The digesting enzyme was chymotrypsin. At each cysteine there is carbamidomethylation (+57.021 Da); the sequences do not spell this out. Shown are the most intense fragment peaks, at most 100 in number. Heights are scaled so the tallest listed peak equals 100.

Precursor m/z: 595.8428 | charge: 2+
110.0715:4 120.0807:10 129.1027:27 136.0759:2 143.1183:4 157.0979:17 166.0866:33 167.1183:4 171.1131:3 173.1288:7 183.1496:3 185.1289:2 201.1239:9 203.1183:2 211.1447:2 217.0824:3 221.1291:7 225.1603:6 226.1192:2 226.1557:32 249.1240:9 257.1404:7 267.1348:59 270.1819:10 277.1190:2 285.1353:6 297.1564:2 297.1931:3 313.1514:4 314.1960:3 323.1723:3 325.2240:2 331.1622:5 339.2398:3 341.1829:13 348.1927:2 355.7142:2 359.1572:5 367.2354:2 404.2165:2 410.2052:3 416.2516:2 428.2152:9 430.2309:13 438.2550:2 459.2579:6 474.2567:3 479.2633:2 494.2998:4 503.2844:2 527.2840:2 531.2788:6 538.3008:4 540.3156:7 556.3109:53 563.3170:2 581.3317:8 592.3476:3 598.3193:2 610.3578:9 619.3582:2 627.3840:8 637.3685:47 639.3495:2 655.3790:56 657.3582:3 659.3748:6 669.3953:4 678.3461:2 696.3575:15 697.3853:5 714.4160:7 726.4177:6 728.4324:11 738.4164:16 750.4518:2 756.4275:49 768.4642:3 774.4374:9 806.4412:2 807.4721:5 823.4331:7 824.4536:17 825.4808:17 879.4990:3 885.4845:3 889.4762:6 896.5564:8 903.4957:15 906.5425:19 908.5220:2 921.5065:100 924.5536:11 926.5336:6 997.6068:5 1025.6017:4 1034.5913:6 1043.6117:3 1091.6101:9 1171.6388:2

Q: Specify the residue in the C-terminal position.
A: The residue is phenylalanine (F).

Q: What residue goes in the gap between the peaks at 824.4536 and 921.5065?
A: The residue mass of proline (P) is 97.0528, which matches the gap of 97.0529.

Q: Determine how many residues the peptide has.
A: Its length is 11 residues.

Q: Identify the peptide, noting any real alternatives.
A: VGLPKDSKVTF (confidence 0.99)

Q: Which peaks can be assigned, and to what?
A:
immonium F	120.0807
a2	129.1027
internal GL-CO	143.1183
b2	157.0979
y1	166.0866
internal GL	171.1131
internal VT-CO	173.1288
internal LP-CO	183.1496
internal VT	201.1239
internal LP	211.1447
internal PK	226.1557
y2-H2O	249.1240
y2	267.1348
b3	270.1819
internal KDS-H2O	313.1514
internal KDS	331.1622
a4	339.2398
internal PKD	341.1829
y3-H2O	348.1927
b4	367.2354
y7-NH3(2+)	404.2165
internal SKVT	416.2516
internal PKDS	428.2152
internal DSKV	430.2309
internal KDSK	459.2579
y4	494.2998
internal PKDSK	556.3109
y5-H2O	563.3170
y5	581.3317
b6-H2O	592.3476
b6	610.3578
internal PKDSKV	655.3790
a7	669.3953
y6-H2O	678.3461
y6	696.3575
b7	697.3853
y7-H2O	806.4412
b8-H2O	807.4721
y7	824.4536
b8	825.4808
a9	896.5564
y8-H2O	903.4957
b9-H2O	906.5425
y8	921.5065
b9	924.5536
a10	997.6068
b10	1025.6017
y9	1034.5913
y10	1091.6101

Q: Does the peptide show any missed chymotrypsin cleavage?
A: None present.

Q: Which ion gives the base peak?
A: You are looking at y8 at m/z 921.5065, which corresponds to the last 8 residues (PKDSKVTF), charge 1+.

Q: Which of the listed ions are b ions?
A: b2, b3, b4, b6, b7, b8, b9 and b10.

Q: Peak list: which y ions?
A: y1, y2, y4, y5, y6, y7, y8, y9 and y10.